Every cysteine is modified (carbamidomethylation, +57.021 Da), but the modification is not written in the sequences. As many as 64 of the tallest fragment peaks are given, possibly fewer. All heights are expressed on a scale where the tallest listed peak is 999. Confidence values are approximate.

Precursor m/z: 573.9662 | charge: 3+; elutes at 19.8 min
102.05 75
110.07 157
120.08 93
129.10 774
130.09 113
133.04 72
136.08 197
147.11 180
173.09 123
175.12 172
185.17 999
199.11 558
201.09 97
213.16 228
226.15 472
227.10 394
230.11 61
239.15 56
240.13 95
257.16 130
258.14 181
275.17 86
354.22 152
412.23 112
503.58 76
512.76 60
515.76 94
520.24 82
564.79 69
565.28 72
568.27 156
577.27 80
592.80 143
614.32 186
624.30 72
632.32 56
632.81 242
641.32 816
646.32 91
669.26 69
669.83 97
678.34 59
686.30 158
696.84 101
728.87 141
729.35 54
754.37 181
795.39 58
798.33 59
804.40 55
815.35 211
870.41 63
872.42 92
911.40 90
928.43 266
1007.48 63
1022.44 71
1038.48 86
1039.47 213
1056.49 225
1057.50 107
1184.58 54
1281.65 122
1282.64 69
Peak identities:
147.11 y1+
275.17 y2+
412.23 y3+
686.30 y5+
815.35 y6+
928.43 y7+
1056.49 y8+
1184.58 y9+
592.80 y9++
1281.65 y10+
641.32 y10++
754.37 y12++
213.16 b2+
129.10 y1-H2O+
130.09 y1-NH3+
257.16 y2-H2O+
258.14 y2-NH3+
911.40 y7-NH3+
1038.48 y8-H2O+
1039.47 y8-NH3+
520.24 y8-NH3++
632.32 y10-H2O++
632.81 y10-NH3++
696.84 y11-H2O++
795.39 y13-NH3++
646.32 b11-NH3++
185.17 a2+
199.11 internal PE-CO
226.15 internal PK
227.10 internal PE
354.22 internal PKQ
102.05 imm E
110.07 imm H
133.04 imm C(cam)
Plausible peptides: {"IVPEPKQLECNHQK": "99%"}
Modifications: only the fixed ones | Monoisotopic mass: 1718.8774 Da | Precursor mass error: -0.4 ppm | Intensity explained: 74% | Neutral mass: 1718.877 Da | Stretches of unproven order: I1-V2, P3-E4, C10-N11

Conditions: The sample: run type: standard. Spectra were acquired by HCD fragmentation. The peptides are synthetic standards.